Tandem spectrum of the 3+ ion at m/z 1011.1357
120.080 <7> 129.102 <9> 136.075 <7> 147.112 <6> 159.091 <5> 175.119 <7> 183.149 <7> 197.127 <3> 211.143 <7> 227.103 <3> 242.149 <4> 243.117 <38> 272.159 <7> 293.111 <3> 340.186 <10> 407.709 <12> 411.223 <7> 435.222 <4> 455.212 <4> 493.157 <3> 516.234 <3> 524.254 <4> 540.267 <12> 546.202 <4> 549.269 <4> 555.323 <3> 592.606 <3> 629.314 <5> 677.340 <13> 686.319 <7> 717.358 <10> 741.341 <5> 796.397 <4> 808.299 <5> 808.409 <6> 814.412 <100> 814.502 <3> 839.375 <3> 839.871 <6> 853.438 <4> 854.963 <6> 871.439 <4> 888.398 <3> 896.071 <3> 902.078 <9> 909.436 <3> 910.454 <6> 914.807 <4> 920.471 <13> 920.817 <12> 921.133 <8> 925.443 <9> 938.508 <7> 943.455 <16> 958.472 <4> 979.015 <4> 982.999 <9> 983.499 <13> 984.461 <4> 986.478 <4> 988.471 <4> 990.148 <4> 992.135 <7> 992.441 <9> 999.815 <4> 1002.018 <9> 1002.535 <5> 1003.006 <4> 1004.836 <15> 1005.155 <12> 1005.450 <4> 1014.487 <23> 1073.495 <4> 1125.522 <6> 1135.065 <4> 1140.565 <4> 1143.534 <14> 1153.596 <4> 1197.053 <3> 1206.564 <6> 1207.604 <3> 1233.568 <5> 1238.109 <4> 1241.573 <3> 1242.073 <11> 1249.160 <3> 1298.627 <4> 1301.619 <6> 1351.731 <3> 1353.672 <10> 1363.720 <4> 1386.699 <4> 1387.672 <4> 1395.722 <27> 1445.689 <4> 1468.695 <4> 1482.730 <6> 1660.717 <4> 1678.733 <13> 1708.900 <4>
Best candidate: EEKELELSDLDDFDPLEAEPPAC(cam)ELK
Conf.: confident, 99%
Elemental formula: C131H203N29O51S | Error: -1.7 ppm | Explained intensity: 50% | Backbone bonds with an ion: 17 of 25 | Order not fixed by the main ion series: E1-E4, E6-L7, L10-D11, D12-F13, C23-L25
Fragment matches: 120.080 = imm F; 129.102 = y1-H2O; 147.112 = y1; 183.149 = internal PL-CO; 211.143 = internal PL; 227.103 = internal EP; 340.186 = internal PLE; 407.709 = y7^2+; 411.223 = internal PLEA; 455.212 = internal DPLE; 493.157 = internal DDFD; 516.234 = b4; 540.267 = internal PLEAE; 549.269 = y4; 629.314 = b5; 677.340 = y12^2+; 717.358 = y6; 796.397 = y7-H2O; 814.412 = y7; 839.871 = b14^2+; 853.438 = b7-H2O; 871.439 = b7; 888.398 = b15^2+; 925.443 = y8-H2O; 943.455 = y8; 958.472 = b8; 1005.450 = p-NH3^3+; 1014.487 = y9; 1073.495 = b9; 1125.522 = y10-H2O; 1143.534 = y10; 1206.564 = b21^2+; 1233.568 = b22-NH3^2+; 1242.073 = b22^2+; 1301.619 = b11; 1353.672 = y12; 1468.695 = y13; 1660.717 = b14-H2O; 1678.733 = b14

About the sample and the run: Experimental condition: run type: standard. For these spectra the fragmentation method was HCD. These are synthetic peptides, not a digest.